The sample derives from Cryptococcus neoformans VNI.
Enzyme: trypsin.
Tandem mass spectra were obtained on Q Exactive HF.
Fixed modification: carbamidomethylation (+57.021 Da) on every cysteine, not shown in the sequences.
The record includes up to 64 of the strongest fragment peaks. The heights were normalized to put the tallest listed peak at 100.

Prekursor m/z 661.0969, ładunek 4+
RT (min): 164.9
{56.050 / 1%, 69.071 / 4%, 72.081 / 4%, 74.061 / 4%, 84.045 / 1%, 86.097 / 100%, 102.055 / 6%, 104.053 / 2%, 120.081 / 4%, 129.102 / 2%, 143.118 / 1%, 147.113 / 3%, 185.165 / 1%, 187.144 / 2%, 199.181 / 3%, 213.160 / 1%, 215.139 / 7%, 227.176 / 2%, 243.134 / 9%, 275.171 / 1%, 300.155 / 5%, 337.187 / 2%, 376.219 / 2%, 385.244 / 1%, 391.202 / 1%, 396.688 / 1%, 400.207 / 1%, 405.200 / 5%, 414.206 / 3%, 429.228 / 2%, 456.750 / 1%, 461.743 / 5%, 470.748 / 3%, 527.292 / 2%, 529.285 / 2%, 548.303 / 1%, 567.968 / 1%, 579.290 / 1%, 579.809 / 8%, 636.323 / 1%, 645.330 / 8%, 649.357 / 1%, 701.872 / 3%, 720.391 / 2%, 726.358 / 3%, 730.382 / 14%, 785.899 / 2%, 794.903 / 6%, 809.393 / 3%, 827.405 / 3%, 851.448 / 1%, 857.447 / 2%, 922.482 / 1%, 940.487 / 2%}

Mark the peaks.
72.081 immonium V, 74.061 y(1)^2, 84.045 immonium E-H2O, 86.097 immonium L/I, 102.055 immonium E, 104.053 immonium M, 120.081 immonium F, 129.102 y(1)-H2O, 147.113 y(1), 185.165 a(2), 187.144 internal TI-CO, 199.181 internal II-CO, 213.160 b(2), 215.139 internal TI, 227.176 internal II, 243.134 internal IE, 275.171 y(2), 300.155 internal IEG, 376.219 y(3), 405.200 b(7)-H2O^2, 414.206 b(7)^2, 429.228 y(8)^2, 461.743 b(8)-H2O^2, 470.748 b(8)^2, 527.292 b(9)^2, 529.285 y(10)^2, 548.303 y(5), 567.968 y(16)^3, 579.290 b(5), 579.809 y(11)^2, 636.323 y(12)-H2O^2, 645.330 y(12)^2, 649.357 y(6), 701.872 y(13)^2, 720.391 y(7), 726.358 b(6), 730.382 y(14)^2, 785.899 y(15)-H2O^2, 794.903 y(15)^2, 809.393 b(7)-H2O, 827.405 b(7), 851.448 y(16)^2, 857.447 y(8), 922.482 b(8)-H2O, 940.487 b(8)

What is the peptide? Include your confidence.
VIHDNFTIIEGLMTTVHATTATQK (prob. 99%)

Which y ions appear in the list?
y1, y2, y3, y5, y6, y7, y8, y10, y11, y12, y13, y14, y15 and y16.

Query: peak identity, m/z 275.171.
m/z 275.171 corresponds to y(2), i.e. the last 2 residues (QK), charge 1+.

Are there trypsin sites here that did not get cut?
Count: 0.